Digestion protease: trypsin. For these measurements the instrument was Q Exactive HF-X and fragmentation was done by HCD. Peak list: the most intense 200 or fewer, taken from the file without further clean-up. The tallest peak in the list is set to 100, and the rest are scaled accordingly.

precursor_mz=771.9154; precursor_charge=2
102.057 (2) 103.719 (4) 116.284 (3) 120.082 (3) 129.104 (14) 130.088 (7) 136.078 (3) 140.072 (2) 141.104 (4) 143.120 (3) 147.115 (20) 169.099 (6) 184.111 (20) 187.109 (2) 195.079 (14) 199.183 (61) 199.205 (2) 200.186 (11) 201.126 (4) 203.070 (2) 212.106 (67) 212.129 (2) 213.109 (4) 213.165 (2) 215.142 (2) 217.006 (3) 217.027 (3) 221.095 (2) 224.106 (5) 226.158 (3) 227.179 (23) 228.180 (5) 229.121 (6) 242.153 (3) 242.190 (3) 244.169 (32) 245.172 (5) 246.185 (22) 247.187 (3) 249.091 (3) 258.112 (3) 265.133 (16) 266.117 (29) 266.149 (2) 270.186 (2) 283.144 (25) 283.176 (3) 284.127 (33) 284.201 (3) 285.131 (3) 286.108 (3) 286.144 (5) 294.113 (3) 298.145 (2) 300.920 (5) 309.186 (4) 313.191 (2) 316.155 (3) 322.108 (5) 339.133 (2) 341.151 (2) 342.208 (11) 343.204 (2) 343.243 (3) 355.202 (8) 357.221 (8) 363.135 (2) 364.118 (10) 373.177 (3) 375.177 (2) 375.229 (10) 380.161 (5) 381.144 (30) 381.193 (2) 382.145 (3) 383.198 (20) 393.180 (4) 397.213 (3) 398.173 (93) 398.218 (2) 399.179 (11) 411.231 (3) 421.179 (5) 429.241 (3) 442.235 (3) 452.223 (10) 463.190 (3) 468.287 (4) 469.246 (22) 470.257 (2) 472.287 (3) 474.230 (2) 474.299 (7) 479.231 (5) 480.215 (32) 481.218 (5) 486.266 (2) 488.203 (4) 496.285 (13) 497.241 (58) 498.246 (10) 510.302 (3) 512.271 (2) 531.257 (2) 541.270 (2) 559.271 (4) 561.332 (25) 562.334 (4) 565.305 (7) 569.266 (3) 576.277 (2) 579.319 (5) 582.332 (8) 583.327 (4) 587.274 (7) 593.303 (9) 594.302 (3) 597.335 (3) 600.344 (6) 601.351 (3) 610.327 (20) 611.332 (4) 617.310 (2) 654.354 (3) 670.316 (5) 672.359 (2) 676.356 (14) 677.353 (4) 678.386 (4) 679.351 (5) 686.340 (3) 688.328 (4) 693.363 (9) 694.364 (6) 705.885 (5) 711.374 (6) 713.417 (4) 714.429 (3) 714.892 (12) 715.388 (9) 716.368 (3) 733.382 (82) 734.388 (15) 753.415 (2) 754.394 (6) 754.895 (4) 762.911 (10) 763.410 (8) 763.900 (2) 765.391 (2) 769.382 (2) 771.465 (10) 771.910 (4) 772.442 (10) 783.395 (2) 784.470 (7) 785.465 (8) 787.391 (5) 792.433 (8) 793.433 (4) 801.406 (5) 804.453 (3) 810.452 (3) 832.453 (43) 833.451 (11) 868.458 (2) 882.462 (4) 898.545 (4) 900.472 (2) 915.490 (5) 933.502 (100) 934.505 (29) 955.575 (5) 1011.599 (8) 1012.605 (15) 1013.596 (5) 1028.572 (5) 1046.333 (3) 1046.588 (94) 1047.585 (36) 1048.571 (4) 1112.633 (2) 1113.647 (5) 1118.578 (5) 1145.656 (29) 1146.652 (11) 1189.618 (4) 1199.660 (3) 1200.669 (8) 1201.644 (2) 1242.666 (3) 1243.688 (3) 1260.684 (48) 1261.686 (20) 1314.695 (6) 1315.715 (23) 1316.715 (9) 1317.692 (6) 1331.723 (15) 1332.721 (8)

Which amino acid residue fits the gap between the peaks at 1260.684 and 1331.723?
Taking the difference yields 71.039, in agreement with alanine (A), residue mass 71.037.

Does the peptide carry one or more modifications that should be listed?
The answer is no.

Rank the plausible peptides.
{"NPADVLTVGDSVEVK": "almost certain, 99%"}

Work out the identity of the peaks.
147.115 (y1) | 246.185 (y2) | 375.229 (y3) | 474.299 (y4) | 561.332 (y5) | 676.356 (y6) | 733.382 (y7) | 832.453 (y8) | 933.502 (y9) | 1046.588 (y10) | 1145.656 (y11) | 1260.684 (y12) | 1331.723 (y13) | 714.892 (y14^2) | 212.106 (b2) | 283.144 (b3) | 398.173 (b4) | 497.241 (b5) | 610.327 (b6) | 711.374 (b7) | 810.452 (b8) | 129.104 (y1-H2O) | 130.088 (y1-NH3) | 357.221 (y3-H2O) | 915.490 (y9-H2O) | 1028.572 (y10-H2O) | 1242.666 (y12-H2O) | 1314.695 (y13-NH3) | 705.885 (y14-H2O^2) | 195.079 (b2-NH3) | 265.133 (b3-H2O) | 266.117 (b3-NH3) | 380.161 (b4-H2O) | 381.144 (b4-NH3) | 479.231 (b5-H2O) | 480.215 (b5-NH3) | 593.303 (b6-NH3) | 693.363 (b7-H2O) | 792.433 (b8-H2O) | 184.111 (a2) | 469.246 (a5) | 582.332 (a6) | 762.911 (precursor-H2O^2) | 771.910 (precursor^2) | 141.104 (int(PA-CO)) | 169.099 (int(PA)) | 187.109 (int(SV)) | 201.126 (int(TV)) | 203.070 (int(DS)) | 213.165 (int(VL)) | 215.142 (int(LT)) | 229.121 (int(VE)) | 284.127 (int(PAD)) | 286.144 (int(ADV)) | 298.145 (int(SVE-H2O)) | 316.155 (int(SVE)) | 373.177 (int(TVGD)) | 383.198 (int(PADV)) | 496.285 (int(PADVL)) | 597.335 (int(PADVLT)) | 102.057 (immonium E) | 213.109 (b2+i) | 247.187 (y2+i) | 285.131 (int(PAD)+i) | 382.145 (b4-NH3+i) | 399.179 (b4+i) | 481.218 (b5-NH3+i) | 498.246 (b5+i) | 562.334 (y5+i) | 594.302 (b6-NH3+i) | 611.332 (b6+i) | 677.353 (y6+i) | 694.364 (b7-H2O+i) | 715.388 (y14^2+i) | 734.388 (y7+i) | 763.410 (precursor-H2O^2+i) | 793.433 (b8-H2O+i) | 833.451 (y8+i) | 934.505 (y9+i) | 1047.585 (y10+i) | 1146.652 (y11+i) | 1261.686 (y12+i) | 1332.721 (y13+i)
Probable co-eluting peptide: IIDSTGGLALQEVPK (2+, m/z 770.94): 227.179 (b2) | 244.169 (y2) | 342.208 (b3) | 429.241 (b4) | 472.287 (y4) | 600.344 (y5) | 784.470 (y7) | 1011.599 (y10)